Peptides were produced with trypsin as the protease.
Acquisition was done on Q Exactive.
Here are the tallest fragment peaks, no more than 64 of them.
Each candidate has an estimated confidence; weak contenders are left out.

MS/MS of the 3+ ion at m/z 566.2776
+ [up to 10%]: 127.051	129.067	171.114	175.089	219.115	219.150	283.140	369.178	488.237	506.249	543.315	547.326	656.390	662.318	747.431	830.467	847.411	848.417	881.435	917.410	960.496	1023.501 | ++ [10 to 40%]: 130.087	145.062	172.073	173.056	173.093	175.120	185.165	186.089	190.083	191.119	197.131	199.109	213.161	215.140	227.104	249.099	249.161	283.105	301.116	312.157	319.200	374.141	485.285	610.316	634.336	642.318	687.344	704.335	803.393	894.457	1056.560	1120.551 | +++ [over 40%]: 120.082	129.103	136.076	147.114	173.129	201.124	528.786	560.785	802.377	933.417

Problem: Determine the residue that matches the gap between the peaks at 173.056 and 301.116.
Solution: The distance between the peaks is 128.060, which fits the residue mass of glutamine (Q), 128.059.

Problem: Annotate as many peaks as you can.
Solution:
y1 +K	147.114
y4 +ETE	506.249
y5 +K	634.336
y6 +I	747.431
y7 +M[+15.9949]	894.457
y8 +E	1023.501
y9 +P	1120.551
y9²⁺	560.785
y10²⁺ +Y	642.318
b2 +DG	173.056
b3 +Q	301.116
y1-H2O	129.103
y1-NH3	130.087
y4-H2O	488.237
y7-CH4SO	830.467
y9-CH4SO	1056.560
y9-CH4SO²⁺	528.786
y10-CH4SO²⁺	610.316
b3-H2O	283.105
a2	145.062
internal PEM[+15.9949]	374.141
imm. Y	136.076

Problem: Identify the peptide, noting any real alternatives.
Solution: DGQLYPEM[+15.9949]IKETEK (prob. 99%)

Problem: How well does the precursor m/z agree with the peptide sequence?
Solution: Since the calculated m/z is 566.2748, the error works out to +5.0 ppm.

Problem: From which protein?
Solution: Oil body-associated protein 1A (OBAP1A, Q9ZVY7), residues 174 to 187.

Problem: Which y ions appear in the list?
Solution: y1, y4, y5, y6, y7, y8, y9 and y10.

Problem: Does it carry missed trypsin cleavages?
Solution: Missed cleavages: 1; C-terminal to K10.